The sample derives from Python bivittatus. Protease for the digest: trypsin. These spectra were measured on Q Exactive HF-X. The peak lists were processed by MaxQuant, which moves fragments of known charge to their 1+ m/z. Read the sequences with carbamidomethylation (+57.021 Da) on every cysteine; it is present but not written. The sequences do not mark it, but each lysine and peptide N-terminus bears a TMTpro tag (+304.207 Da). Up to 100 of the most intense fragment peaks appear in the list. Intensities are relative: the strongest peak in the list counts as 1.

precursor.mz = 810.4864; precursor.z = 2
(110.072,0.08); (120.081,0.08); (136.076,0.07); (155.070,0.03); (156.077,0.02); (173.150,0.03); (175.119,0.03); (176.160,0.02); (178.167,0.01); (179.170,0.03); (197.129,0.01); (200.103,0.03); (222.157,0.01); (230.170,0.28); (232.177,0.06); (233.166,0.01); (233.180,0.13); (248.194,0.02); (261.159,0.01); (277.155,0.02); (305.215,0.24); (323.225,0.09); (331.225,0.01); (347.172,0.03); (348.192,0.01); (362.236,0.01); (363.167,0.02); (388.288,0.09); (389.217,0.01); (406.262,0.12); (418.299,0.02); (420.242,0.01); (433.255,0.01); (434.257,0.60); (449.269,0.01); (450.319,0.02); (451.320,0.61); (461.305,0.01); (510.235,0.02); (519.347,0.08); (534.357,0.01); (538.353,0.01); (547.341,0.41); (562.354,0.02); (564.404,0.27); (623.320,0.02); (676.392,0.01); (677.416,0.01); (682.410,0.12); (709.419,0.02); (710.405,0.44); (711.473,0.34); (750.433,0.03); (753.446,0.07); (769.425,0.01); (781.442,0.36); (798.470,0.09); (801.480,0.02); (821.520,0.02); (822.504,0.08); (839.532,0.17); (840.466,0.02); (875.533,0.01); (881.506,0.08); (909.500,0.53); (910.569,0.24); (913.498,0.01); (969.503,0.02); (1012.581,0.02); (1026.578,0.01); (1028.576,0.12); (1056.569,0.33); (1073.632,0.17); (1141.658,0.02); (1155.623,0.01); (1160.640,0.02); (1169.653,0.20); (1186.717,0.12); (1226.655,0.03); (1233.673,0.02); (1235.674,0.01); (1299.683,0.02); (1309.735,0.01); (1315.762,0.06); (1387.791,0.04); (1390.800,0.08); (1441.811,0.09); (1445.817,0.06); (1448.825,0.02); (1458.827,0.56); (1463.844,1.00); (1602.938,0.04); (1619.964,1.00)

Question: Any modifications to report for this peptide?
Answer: Nope.

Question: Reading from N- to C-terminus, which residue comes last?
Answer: Lysine, symbol K.

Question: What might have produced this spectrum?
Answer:
1. ELYAQFLK: confident, 99%

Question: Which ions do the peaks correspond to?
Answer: 451.320: y1, 564.404: y2, 711.473: y3, 839.532: y4, 910.569: y5, 1073.632: y6, 1186.717: y7, 434.257: b1, 547.341: b2, 710.405: b3, 781.442: b4, 909.500: b5, 1056.569: b6, 1169.653: b7, 821.520: y4-18, 822.504: y4-17, 406.262: a1, 519.347: a2, 682.410: a3, 753.446: a4, 881.506: a5, 1028.576: a6, 1141.658: a7, 801.480: parent-18^2, 1619.964: parent, 200.103: internal AQ, 233.166: internal FL-28, 261.159: internal FL, 277.155: internal LY, 347.172: internal AQF, 348.192: internal LYA, 363.167: internal YAQ, 389.217: internal QFL, 510.235: internal YAQF, 120.081: immonium F, 136.076: immonium Y, 305.215: cleaved tag

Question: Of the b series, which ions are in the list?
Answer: b1, b2, b3, b4, b5, b6 and b7.